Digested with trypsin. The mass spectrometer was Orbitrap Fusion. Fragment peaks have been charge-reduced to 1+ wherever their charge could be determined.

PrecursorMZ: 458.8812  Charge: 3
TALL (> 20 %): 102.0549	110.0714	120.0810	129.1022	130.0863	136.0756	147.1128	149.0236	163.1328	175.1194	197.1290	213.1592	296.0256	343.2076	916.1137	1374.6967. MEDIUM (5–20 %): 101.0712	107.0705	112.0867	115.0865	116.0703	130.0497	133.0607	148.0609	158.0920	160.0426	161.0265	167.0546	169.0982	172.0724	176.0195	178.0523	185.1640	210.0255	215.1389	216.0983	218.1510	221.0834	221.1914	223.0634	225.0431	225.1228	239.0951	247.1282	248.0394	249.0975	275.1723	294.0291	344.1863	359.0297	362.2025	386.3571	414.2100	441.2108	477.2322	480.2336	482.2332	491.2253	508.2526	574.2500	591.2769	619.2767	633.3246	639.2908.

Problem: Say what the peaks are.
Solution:
immonium F 120.0810
y1-H2O 129.1022
y1 147.1128
immonium H 110.0714
y1-NH3 130.0863
a1 102.0549
y4 362.2025
y3 275.1723
int(LEHQ) 508.2526
a2 215.1389
y6 591.2769
y5 477.2322
int(SGA) 216.0983
a3 344.1863
b4-H2O 491.2253
y6-NH3 574.2500
y2 218.1510
immonium Q 101.0712
b2-H2O 225.1228

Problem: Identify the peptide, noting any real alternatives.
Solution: ELEHQFNDSGAK, 99%

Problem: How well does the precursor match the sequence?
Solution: By calculation the m/z is 458.8810, which means an error of +0.4 ppm.

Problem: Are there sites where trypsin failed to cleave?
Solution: No, none.